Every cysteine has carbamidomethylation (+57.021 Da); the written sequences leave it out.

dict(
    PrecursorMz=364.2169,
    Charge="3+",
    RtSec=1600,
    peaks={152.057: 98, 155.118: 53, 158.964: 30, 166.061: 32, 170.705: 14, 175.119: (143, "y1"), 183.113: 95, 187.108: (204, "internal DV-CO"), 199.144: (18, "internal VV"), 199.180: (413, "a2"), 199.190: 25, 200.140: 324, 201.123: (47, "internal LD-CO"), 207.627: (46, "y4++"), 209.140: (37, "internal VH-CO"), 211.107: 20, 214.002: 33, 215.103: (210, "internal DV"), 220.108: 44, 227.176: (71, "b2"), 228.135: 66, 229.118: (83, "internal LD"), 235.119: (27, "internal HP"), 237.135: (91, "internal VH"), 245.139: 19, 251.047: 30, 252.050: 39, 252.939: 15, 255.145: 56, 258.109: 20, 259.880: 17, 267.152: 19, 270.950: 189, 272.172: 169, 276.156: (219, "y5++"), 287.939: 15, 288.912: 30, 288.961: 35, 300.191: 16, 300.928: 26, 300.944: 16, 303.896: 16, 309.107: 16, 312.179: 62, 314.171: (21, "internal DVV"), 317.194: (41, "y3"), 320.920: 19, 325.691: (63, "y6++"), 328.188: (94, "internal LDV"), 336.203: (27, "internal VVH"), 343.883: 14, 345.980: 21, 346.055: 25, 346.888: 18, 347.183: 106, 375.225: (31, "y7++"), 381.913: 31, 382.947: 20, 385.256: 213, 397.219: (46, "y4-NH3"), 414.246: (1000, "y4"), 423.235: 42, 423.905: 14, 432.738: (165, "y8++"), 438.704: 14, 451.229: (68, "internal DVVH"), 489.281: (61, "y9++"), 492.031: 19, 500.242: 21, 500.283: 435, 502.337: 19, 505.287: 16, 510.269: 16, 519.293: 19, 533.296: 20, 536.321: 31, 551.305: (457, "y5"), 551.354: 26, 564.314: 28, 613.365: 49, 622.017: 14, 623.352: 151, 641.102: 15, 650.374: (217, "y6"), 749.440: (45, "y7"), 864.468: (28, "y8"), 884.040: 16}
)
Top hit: LLDVVHPAAR
Chance of being right: 99%
PTMs: none
Theoretical neutral mass: 1089.6295 Da
Bonds covered: 8 of 9
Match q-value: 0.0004

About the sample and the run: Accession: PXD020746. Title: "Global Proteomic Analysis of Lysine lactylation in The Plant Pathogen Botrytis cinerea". Sample details: organism: Botrytis cinerea; strain: B05.10; material: mycelium; genotype: wild type; medium: YEPD; extract: anti-lactyllysine enriched tryptic peptides. Protease for the digest: trypsin. Spectra were recorded on Q Exactive HF using HCD fragmentation.